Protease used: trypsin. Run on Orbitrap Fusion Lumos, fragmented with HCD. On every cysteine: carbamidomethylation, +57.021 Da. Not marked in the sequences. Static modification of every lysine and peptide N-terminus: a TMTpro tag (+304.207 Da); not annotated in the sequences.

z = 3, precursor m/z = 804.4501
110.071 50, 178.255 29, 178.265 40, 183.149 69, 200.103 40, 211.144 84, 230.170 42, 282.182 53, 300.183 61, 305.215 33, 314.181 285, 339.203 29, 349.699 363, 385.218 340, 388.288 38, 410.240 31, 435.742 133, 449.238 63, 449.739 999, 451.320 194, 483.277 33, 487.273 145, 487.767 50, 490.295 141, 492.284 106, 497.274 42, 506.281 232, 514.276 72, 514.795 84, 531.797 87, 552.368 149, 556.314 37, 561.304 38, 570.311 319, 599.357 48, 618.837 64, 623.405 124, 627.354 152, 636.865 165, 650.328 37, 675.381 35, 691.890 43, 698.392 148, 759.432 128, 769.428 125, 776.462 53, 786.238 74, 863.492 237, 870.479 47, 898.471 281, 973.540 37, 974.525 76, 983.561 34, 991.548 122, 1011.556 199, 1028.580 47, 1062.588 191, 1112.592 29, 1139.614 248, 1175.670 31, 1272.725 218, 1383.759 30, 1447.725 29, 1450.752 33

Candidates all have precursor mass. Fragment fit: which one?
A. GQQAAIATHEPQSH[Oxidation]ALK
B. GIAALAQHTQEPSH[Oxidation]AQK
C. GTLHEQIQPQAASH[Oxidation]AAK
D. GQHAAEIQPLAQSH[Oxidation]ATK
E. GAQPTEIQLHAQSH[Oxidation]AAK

Option D, GQHAAEIQPLAQSH[Oxidation]ATK. b and y ions matched: 2 for A, 1 for B, 1 for C, 26 for D and 2 for E.

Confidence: 90%
Peak assignments: 110.07 immonium H | 183.15 PL-CO internal | 200.10 AQ internal | 211.14 PL internal | 282.18 PLA internal | 305.22 tag ion | 314.18 b3^2 | 339.20 IQP internal | 349.70 b4^2 | 385.22 b5^2 | 410.24 QPLA internal | 449.74 b6^2 | 451.32 y1 | 487.27 y6-H2O^2 | 487.77 y6-NH3^2 | 490.30 b2 | 497.27 b7-H2O^2 | 506.28 b7^2 | 531.80 y7^2 | 552.37 y2 | 561.30 b8-H2O^2 | 570.31 b8^2 | 599.36 a3 | 618.84 b9^2 | 623.41 y3 | 627.35 b3 | 636.87 y9^2 | 650.33 PLAQSH[Oxidation] internal | 675.38 b10^2 | 691.89 y10-H2O^2 | 698.39 b4 | 759.43 y4-NH3 | 769.43 b5 | 776.46 y4 | 863.49 y5 | 870.48 a6 | 898.47 b6 | 973.54 y6-H2O | 974.53 y6-NH3 | 983.56 a7 | 991.55 y6 | 1011.56 b7 | 1062.59 y7 | 1139.61 b8 | 1175.67 y8 | 1272.73 y9 | 1383.76 y10-NH3